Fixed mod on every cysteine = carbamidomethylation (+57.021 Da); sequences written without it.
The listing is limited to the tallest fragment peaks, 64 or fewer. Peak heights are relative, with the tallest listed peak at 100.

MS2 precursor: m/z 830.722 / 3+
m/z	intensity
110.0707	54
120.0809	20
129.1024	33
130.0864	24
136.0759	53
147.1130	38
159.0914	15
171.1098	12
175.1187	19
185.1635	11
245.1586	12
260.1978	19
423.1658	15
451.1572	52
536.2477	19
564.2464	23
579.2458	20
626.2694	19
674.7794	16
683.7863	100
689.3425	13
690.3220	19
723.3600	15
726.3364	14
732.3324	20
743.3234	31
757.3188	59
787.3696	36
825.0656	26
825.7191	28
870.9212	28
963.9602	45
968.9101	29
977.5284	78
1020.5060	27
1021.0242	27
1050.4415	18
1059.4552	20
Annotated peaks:
- 110.07: Imm-H
- 120.08: Imm-F
- 129.10: y1-H2O
- 130.09: y1-NH3
- 136.08: Imm-Y
- 147.11: y1
- 260.20: y2
- 451.16: b4
- 536.25: a5
- 564.25: b5
- 626.27: b12++
- 674.78: b13-H2O++
- 683.79: b13++
- 723.36: y13-H2O++
- 732.33: b7-H2O
- 757.32: b14++
- 870.92: y16++
- 963.96: y18++
- 968.91: b19-H2O++
- 977.53: y9
- 1020.51: y19++
- 1050.44: b20-H2O++
- 1059.46: b20++
Top hit: (-17.03)-QDSHLSVYGGSHDFPGEGTYLLK
Match confidence: 0.90
Modified residues: cyclisation to pyroglutamate on the N-terminus
Formula: C112H160N28O37
Matched intensity: 73%
Bonds covered: 9 of 22
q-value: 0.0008
Precursor neutral mass: 2489.144 Da
Order not fixed by the main ion series: Q1-H4, S6-V7, Y8-H12, P15-Y20

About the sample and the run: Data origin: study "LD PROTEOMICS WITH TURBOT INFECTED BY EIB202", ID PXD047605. The sample was sourced from Scophthalmus maximus. Liver homogenised in sucrose buffer, lipid droplets purified by ultracentrifugation and washing, proteins extracted; 4D label-free LC-MS/MS on Q Exactive HF. Conditions of this sample: material: liver lipid droplets; time: 48 hours post-injection; treatment: PBS injection (control). Protein cleavage by trypsin. Spectra from Q Exactive HF, fragmentation method HCD.